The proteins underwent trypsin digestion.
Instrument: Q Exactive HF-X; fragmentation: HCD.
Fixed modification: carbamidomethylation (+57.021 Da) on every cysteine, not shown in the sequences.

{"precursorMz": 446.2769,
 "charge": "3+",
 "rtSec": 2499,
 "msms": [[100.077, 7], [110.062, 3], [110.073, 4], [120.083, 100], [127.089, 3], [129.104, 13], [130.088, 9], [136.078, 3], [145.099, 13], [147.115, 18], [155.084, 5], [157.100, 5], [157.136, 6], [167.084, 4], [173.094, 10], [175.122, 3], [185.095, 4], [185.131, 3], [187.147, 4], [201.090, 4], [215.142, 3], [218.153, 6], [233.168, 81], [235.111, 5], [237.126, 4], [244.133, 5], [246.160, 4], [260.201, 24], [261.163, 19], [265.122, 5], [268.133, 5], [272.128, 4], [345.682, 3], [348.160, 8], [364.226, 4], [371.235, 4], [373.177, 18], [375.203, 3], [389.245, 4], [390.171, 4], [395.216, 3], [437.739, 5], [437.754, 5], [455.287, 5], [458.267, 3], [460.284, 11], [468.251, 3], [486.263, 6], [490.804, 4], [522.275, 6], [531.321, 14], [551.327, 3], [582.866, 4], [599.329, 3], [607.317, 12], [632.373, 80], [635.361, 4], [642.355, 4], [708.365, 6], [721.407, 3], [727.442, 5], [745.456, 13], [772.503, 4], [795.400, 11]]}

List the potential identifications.
ATAIAHTNIALIK (0.99)

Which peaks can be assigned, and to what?
147.115 y1 | 260.201 y2 | 187.147 y3++ | 772.503 y7 | 455.287 y8++ | 490.804 y9++ | 582.866 y11++ | 173.094 b2 | 244.133 b3 | 129.104 y1-H2O | 130.088 y1-NH3 | 155.084 b2-H2O | 145.099 a2 | 110.073 imm(H)
Likely also present: FLTAAEIK [z=2] - 261.163 b2 | 389.245 y3 | 460.284 y4 | 531.321 y5 | 632.373 y6 | 745.456 y7